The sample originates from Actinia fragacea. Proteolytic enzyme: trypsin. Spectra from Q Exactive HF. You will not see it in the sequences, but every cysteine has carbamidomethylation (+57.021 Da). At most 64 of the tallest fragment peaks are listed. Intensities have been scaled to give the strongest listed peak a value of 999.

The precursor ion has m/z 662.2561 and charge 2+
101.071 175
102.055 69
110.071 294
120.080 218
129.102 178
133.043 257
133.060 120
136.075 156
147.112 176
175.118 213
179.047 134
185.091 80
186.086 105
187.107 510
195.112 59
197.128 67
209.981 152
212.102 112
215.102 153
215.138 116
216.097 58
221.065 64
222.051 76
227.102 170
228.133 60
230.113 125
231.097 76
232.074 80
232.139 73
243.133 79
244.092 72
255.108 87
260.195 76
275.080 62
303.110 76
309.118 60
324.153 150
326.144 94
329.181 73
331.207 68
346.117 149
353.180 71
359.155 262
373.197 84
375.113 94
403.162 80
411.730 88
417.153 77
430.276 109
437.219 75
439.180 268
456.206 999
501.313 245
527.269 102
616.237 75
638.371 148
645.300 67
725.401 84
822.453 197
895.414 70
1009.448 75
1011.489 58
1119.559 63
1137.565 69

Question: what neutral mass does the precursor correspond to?
1322.498 Da [(m/z − 1.00728) × 2].

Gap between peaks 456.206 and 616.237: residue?
Gap: 160.031 | Match: cysteine (C) with carbamidomethylation | Residue mass: 160.031

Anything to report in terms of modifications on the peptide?
The answer is no.

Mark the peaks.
[(102.055, "immonium E"), (133.043, "immonium C(cam)"), (133.060, "y1"), (136.075, "immonium Y"), (186.086, "b2"), (244.092, "y2-H2O"), (303.110, "internal-CAA"), (324.153, "internal-PPE"), (346.117, "b3"), (359.155, "y3"), (417.153, "b4"), (439.180, "y4-NH3"), (456.206, "y4"), (616.237, "y5")]

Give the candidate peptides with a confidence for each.
ANCAAGYCPPEN
Match probability: 0.99

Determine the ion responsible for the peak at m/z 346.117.
mz=346.117; ion=b3; description=the first 3 residues (ANC), charge 1+

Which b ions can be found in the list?
b2, b3 and b4.

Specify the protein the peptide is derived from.
Acidic mammalian chitinase-like (LOC116305530, A0A6P8IZG9, Actinia tenebrosa), residues 742 to 753.